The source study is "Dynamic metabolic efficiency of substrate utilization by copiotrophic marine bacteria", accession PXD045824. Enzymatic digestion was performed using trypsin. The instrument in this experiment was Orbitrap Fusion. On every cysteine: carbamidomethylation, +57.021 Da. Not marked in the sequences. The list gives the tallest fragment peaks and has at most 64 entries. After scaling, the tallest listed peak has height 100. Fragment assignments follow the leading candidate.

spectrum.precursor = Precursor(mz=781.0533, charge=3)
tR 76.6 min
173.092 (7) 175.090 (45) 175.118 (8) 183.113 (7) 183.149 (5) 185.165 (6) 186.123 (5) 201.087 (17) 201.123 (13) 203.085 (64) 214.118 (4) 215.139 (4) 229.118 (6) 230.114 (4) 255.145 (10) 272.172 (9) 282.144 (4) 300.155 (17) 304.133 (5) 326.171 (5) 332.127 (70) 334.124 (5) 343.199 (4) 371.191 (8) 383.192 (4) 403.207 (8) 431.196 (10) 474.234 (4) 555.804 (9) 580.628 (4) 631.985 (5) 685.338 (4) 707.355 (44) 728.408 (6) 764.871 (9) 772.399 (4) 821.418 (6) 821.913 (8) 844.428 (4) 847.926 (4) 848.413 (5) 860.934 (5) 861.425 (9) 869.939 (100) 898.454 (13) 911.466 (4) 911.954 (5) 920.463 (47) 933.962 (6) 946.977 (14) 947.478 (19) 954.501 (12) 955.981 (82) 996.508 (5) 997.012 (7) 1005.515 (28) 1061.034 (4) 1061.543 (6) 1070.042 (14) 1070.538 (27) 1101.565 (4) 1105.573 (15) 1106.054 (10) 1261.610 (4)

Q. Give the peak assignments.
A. {"y1 +R": 175.118, "y2 +P": 272.172, "y6": 728.408, "y8 +PE": 954.501, "y9 2+ +R": 555.804, "y12 2+ +SSE": 707.355, "y13 2+ +D": 764.871, "y14 2+ +L": 821.418, "y15 2+ +P": 869.939, "y16 2+ +T": 920.463, "y17 2+ +A": 955.981, "y18 2+ +V": 1005.515, "y19 2+ +E": 1070.042, "b2 +MA": 203.085, "b3 +E": 332.127, "b4 +V": 431.196, "y2-NH3": 255.145, "y15-H2O 2+": 860.934, "y15-NH3 2+": 861.425, "y16-H2O 2+": 911.466, "y16-NH3 2+": 911.954, "y17-H2O 2+": 946.977, "y18-H2O 2+": 996.508, "y18-NH3 2+": 997.012, "y19-H2O 2+": 1061.034, "a2": 175.090, "a3": 304.133, "internal AT": 173.092, "internal AE": 201.087, "internal EV-CO": 201.123, "internal LT": 215.139, "internal EV": 229.118, "internal AEV-H2O": 282.144, "internal AEV": 300.155, "internal PLD": 326.171, "internal AEVA": 371.191, "y14 2+ M+1": 821.913, "y17-H2O 2+ M+1": 947.478, "y19-H2O 2+ M+1": 1061.543, "y19 2+ M+1": 1070.538}

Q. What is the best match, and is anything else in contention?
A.
#1 MAEVATPLDSSERPEQNLTPR | 99%

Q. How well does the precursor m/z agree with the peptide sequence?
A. That is an error of 0.0 ppm, since the calculated m/z is 781.0533.